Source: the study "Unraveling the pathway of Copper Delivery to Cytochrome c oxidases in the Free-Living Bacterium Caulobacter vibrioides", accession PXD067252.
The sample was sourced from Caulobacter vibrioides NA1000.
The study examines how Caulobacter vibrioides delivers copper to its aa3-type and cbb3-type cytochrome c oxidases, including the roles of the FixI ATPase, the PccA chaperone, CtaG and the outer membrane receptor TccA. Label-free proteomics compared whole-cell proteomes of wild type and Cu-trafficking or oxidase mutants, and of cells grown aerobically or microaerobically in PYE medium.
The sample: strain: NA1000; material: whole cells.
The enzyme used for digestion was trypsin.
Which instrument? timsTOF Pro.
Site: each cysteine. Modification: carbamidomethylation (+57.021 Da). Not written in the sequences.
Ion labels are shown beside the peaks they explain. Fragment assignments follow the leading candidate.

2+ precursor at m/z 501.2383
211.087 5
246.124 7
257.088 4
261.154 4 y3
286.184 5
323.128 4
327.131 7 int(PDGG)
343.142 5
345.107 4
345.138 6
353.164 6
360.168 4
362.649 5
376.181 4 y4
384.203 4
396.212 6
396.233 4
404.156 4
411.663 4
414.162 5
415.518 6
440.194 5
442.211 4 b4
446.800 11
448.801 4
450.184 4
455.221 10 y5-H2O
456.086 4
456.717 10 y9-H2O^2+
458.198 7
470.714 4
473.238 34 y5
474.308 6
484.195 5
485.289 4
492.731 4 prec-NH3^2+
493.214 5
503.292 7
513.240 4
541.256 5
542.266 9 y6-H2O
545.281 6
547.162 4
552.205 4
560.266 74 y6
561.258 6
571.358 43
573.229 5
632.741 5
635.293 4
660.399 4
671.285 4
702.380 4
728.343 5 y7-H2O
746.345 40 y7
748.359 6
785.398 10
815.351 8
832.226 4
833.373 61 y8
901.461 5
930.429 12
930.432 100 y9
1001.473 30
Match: APSWSPDGGK
Assignment confidence: 99%
Could also be: none
Mods: none
Elemental formula: C44H64N12O15
Precursor error: +0.6 ppm
Protein: Aminoacyl peptidase (CCNA_02753, A0A0H3C9W9)
Organism: Caulobacter vibrioides
Peptide ends: one end was not made by the enzyme